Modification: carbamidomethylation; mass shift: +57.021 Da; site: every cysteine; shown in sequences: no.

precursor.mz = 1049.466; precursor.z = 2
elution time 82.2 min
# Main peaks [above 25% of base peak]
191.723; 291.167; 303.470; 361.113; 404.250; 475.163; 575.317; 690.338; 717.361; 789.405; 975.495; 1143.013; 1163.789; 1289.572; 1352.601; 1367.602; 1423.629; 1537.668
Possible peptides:
1. TVCEANATM[Oxidation]EWVDGNIGSK - confident, 99%
Modified residues: oxidation on M9 | Bond coverage: 9 of 18 | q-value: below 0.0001 | Taxon: Bacillus atrophaeus | Precursor neutral mass: 2096.917 Da
Peak labels: y(3) 291.167 | CEA internal 361.113 | y(4) 404.250 | y(6) 575.317 | y(7) 690.338 | y(8) 789.405 | y(9) 975.495 | y(12) 1352.601 | y(13) 1423.629 | y(14) 1537.668

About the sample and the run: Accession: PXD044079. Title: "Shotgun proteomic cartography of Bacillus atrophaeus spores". The sample is from Bacillus atrophaeus ATCC 9372. The sample: strain: ATCC 9372; material: spores; extract: SDS-PAGE single band, trypsin digest. Protein cleavage by trypsin. Acquisition instrument: Q Exactive HF.